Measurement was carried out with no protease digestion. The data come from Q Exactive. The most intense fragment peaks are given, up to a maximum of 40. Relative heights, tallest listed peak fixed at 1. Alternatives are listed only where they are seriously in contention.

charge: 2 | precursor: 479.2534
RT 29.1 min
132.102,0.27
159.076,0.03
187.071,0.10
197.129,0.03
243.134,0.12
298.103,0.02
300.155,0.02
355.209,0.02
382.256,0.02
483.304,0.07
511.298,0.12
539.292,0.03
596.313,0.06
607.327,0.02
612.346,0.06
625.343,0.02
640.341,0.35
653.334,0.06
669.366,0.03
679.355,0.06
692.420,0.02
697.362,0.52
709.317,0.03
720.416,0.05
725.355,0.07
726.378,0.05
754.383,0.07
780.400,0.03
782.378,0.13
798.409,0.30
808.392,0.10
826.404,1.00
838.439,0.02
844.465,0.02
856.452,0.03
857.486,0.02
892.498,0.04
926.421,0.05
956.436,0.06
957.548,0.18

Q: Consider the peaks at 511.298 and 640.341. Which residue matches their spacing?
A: The interval measures 129.043 and matches glutamate (E), residue mass 129.043.

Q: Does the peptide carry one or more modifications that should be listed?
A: Modifications to report: none.

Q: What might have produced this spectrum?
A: TPRGVEGEL
Confidence in the match: 99%
Other candidates: none close

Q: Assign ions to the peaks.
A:
- y1+, 132.102
- internal-EG-CO, 159.076
- internal-EG, 187.071
- y2-H2O+, 243.134
- y3-H2O+, 300.155
- b3+, 355.209
- a5+, 483.304
- b5+, 511.298
- internal-PRGVE, 539.292
- internal-PRGVEG, 596.313
- a6+, 612.346
- b6+, 640.341
- a7+, 669.366
- b7-H2O+, 679.355
- b7+, 697.362
- a8+, 798.409
- b8-H2O+, 808.392
- b8+, 826.404
- y8-H2O+, 838.439
- y8+, 856.452

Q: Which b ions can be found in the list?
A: b3, b5, b6, b7 and b8.

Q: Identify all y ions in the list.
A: y1 and y8.